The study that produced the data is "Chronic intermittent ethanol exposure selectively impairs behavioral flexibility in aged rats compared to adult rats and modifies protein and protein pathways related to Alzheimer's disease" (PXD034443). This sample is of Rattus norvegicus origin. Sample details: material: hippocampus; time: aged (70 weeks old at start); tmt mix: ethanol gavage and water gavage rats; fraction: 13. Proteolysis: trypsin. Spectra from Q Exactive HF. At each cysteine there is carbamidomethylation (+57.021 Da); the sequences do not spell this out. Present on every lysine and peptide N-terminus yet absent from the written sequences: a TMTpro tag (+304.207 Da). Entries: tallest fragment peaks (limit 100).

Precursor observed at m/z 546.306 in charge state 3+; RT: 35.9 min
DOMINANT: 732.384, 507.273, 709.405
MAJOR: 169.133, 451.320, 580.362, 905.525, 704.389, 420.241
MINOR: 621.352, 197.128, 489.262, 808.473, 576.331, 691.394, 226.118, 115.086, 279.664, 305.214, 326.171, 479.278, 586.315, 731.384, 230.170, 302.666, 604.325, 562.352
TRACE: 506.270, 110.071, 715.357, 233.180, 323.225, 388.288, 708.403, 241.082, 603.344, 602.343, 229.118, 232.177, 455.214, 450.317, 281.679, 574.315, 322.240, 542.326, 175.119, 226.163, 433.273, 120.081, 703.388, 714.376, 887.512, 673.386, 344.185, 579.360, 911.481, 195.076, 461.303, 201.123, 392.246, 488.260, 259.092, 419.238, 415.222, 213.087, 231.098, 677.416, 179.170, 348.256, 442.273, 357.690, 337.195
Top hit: DSPQPVEEK, near certain
PTMs: only the fixed ones
Chemical formula: C59[13C]14H119N13[15N]4O24
Theoretical neutral mass: 1635.8965 Da
Share of listed intensity explained: 84%
Residues whose order the peaks leave open: none
Peak annotations: 451.320 -> y(1), 226.163 -> y(1)^2, 580.362 -> y(2), 709.405 -> y(3), 808.473 -> y(4), 905.525 -> y(5), 420.241 -> b(1), 507.273 -> b(2), 604.325 -> b(3), 732.384 -> b(4), 562.352 -> y(2)-18, 281.679 -> y(2)-18^2, 691.394 -> y(3)-18, 887.512 -> y(5)-18, 489.262 -> b(2)-18, 586.315 -> b(3)-18, 714.376 -> b(4)-18, 715.357 -> b(4)-17, 911.481 -> b(6)-17, 392.246 -> a(1), 479.278 -> a(2), 576.331 -> a(3), 704.389 -> a(4), 169.133 -> internal PV-28, 197.128 -> internal PV, 201.123 -> internal VE-28, 226.118 -> internal PQ, 229.118 -> internal VE, 231.098 -> internal EE-28, 241.082 -> internal EE-18, 259.092 -> internal EE, 326.171 -> internal PVE, 455.214 -> internal PVEE, 305.214 -> cleaved tag